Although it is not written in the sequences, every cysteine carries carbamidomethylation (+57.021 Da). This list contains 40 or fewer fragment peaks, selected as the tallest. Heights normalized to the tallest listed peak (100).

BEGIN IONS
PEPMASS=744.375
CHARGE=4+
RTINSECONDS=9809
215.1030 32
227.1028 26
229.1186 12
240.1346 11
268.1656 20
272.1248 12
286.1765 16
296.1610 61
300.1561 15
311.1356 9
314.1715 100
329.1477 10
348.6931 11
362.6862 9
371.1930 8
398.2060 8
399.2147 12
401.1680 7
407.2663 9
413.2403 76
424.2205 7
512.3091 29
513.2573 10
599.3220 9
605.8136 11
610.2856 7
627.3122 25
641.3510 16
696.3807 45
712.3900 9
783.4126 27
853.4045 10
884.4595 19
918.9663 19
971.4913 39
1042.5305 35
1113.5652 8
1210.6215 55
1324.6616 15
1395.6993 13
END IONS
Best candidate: [+42.0106]-ATVVVEAAEPEPSGSIANPAASTSPSLSHR
Match confidence: 0.99
Mods: acetylation on the N-terminus
Monoisotopic mass: 2973.4680 Da
Intensity explained: 85%
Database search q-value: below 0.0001
Source protein: Microtubule associated protein 1B (MAP1B, A0ABI7Y8G7)
Position in protein: 2-31
Species: Felis catus
Fragment ions:
| m/z | ion |
|---|---|
| 215.1030 | b2 |
| 227.1028 | EP internal |
| 229.1186 | VE internal |
| 240.1346 | PAA internal |
| 272.1248 | EAA internal |
| 286.1765 | a3 |
| 296.1610 | b3-18 |
| 300.1561 | VEA internal |
| 314.1715 | b3 |
| 329.1477 | PSGS internal |
| 348.6931 | y6^2 |
| 371.1930 | VEAA internal |
| 399.2147 | y3 |
| 401.1680 | EAAE internal |
| 413.2403 | b4 |
| 512.3091 | b5 |
| 513.2573 | y10-17^2 |
| 599.3220 | y5 |
| 605.8136 | y12^2 |
| 641.3510 | b6 |
| 696.3807 | y6 |
| 712.3900 | b7 |
| 884.4595 | y8 |
| 918.9663 | y19^2 |
| 971.4913 | y9 |
| 1042.5305 | y10 |
| 1113.5652 | y11 |
| 1210.6215 | y12 |
| 1324.6616 | y13 |
| 1395.6993 | y14 |

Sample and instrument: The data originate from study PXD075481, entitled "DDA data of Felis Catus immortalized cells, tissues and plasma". Organism: Felis catus. Recorded for this sample: material: brain tissue; health: healthy. The peptides come from proteins digested with trypsin. Acquisition: HCD on Q Exactive HF.